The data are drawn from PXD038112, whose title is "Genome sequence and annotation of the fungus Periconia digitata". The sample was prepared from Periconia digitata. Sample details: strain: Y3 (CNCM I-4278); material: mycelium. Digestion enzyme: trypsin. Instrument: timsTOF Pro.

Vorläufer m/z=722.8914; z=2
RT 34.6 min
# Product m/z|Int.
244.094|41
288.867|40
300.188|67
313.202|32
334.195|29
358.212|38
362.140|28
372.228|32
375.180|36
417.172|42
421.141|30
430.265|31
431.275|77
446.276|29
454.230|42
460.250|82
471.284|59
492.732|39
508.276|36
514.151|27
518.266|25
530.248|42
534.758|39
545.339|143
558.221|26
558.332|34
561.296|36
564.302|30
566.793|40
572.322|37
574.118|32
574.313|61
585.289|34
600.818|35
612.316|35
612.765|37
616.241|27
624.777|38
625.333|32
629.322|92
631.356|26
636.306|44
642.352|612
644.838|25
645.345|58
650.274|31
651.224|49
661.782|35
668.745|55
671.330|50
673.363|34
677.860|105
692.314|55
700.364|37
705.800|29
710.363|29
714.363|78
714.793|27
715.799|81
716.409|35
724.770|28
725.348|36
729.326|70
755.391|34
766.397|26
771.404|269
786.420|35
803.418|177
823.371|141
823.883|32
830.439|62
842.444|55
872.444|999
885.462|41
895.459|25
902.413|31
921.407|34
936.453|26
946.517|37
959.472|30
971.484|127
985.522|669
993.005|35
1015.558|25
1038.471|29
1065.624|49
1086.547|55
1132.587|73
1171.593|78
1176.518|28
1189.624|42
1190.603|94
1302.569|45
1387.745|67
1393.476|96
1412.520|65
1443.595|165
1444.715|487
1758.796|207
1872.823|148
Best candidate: GVVGFLTEPDAALR [0.99]
Modifications: none; Molecular formula: C65H105N17O20; Calculated monoisotopic mass: 1443.7722 Da; Share of listed intensity explained: 42%; Order not shown by the fragments: P9-D10, A12-R14
Identified fragments: 430.265 y4 | 642.352 y6 | 771.404 y7 | 872.444 y8 | 985.522 y9 | 1132.587 y10 | 566.793 y10^2 | 1189.624 y11 | 644.838 y12^2 | 1387.745 y13 | 460.250 b5 | 803.418 b8 | 1086.547 b11 | 625.333 y6-NH3 | 1171.593 y11-H2O | 714.363 parent-NH3^2